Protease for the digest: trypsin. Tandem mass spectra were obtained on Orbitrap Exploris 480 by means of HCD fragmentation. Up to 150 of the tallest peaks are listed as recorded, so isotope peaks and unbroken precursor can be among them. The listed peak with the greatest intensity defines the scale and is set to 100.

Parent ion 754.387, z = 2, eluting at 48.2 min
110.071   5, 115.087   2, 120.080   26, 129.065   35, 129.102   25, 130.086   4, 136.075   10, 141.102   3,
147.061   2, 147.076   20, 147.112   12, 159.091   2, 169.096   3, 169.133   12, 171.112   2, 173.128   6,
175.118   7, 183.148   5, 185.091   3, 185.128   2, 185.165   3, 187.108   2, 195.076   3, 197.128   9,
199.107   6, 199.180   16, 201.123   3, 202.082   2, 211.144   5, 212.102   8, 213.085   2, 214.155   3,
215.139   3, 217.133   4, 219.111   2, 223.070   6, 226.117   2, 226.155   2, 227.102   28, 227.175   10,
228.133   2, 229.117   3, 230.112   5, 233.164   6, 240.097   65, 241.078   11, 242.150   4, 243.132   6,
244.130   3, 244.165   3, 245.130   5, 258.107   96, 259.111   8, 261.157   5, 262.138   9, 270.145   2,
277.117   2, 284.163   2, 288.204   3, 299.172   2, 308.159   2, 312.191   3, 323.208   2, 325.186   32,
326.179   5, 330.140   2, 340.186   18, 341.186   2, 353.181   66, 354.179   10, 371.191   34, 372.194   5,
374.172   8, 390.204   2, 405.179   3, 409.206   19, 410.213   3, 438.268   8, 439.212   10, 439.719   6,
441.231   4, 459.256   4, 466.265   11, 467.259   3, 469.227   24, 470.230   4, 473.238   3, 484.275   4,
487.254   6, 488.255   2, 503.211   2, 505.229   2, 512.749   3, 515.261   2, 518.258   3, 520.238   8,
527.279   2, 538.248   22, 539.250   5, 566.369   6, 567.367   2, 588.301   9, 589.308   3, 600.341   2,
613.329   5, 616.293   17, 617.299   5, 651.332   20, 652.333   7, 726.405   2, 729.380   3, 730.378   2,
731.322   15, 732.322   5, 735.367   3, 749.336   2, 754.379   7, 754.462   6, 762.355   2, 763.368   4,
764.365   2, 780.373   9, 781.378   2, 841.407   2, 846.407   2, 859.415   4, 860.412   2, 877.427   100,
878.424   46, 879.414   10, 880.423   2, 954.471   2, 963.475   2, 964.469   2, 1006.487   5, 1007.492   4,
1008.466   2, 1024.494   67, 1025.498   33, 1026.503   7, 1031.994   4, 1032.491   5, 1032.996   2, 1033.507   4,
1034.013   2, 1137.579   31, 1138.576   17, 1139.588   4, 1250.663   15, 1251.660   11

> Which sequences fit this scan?
1. EQIIFPEIEFDK (99%)

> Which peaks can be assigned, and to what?
mz,ion
877.427,y7
258.107,b2
1024.494,y8
353.181,b3-H2O
240.097,b2-H2O
878.424,y7 13C
371.191,b3
1025.498,y8 13C
1137.579,y9
227.102,internal PE
120.080,imm F
129.102,y1-H2O
469.227,internal PEIE
538.248,y4
651.332,y5
409.206,y3
340.186,internal PEI
1138.576,y9 13C
616.293,internal PEIEF
199.180,internal II-CO
1250.663,y10
731.322,internal PEIEFD
147.112,y1
241.078,b2-NH3
1251.660,y10 13C
466.265,b4-H2O
227.175,internal II
439.212,y7(2+)
780.373,y6
262.138,y2
374.172,internal FPE
520.238,y4-H2O
259.111,b2 13C
652.333,y5 13C
1026.503,y8 13C2
754.379,precursor(2+)
233.164,internal IF-CO
199.107,internal PE-CO
487.254,internal IFPE
243.132,internal EI
617.299,internal PEIEF 13C
613.329,b5-H2O
1006.487,y8-H2O
261.157,internal IF
230.112,a2
372.194,b3 13C
732.322,internal PEIEFD 13C
245.130,internal FP
539.250,y4 13C
130.086,y1-NH3
859.415,y7-H2O
470.230,internal PEIE 13C
1139.588,y9 13C2
242.150,internal QI
1007.492,y8-H2O 13C
217.133,internal FP-CO
484.275,b4
512.749,y8(2+)
215.139,internal EI-CO
410.213,y3 13C
244.130,y2-H2O
214.155,internal QI-CO
341.186,internal PEI 13C
505.229,internal IEFD
488.255,internal IFPE 13C
277.117,internal EF
781.378,y6 13C
860.412,y7-H2O 13C

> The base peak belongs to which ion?
The peak at m/z 877.427 is the ion y7, which here means the last 7 residues (PEIEFDK), charge 1+.

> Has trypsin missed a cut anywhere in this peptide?
The peptide contains none.

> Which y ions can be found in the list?
y1, y2, y3, y4, y5, y6, y7, y8, y9 and y10.

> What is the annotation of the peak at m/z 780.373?
The ion at m/z 780.373 is y6, corresponding to the last 6 residues (EIEFDK), charge 1+.